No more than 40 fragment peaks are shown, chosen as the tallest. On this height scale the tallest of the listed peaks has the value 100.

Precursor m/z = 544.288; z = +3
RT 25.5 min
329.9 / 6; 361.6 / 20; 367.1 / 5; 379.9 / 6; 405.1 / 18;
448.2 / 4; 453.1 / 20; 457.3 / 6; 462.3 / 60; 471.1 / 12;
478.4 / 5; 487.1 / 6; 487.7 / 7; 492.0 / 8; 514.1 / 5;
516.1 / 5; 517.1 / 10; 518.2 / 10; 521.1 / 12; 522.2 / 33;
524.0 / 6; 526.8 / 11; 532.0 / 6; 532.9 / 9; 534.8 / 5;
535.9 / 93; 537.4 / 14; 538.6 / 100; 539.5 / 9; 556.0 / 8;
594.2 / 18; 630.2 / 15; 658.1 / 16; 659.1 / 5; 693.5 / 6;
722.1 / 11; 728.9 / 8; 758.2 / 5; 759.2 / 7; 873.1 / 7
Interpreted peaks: y4 521.1, y5 658.1, y6 759.2, y7 873.1, b3 517.1, b4 630.2, b5 758.2, b7 2+ 487.1, b8 2+ 556.0, b11 2+ 728.9, y5 13C 659.1
Peptide: [+229.1629]-SEAIQNTHFQAR, probability 99%
Theoretical neutral mass: 1629.8426 Da; Matched intensity: 16%; Cleavages seen: 7 of 11; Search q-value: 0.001; From protein: Focadhesin (Focad, A2AKG8); Protein positions: 1292-1303; Measured neutral mass: 1629.842 Da

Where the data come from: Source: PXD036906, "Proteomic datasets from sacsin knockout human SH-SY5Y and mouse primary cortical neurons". Taxon: Mus musculus. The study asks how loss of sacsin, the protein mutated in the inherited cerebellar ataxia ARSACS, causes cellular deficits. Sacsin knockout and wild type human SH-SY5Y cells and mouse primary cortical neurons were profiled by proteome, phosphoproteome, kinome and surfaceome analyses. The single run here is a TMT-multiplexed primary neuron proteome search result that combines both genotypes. Proteins were subjected to digestion with trypsin. Fragmentation by CID. The fragment scans are low resolution (about ±0.5 m/z).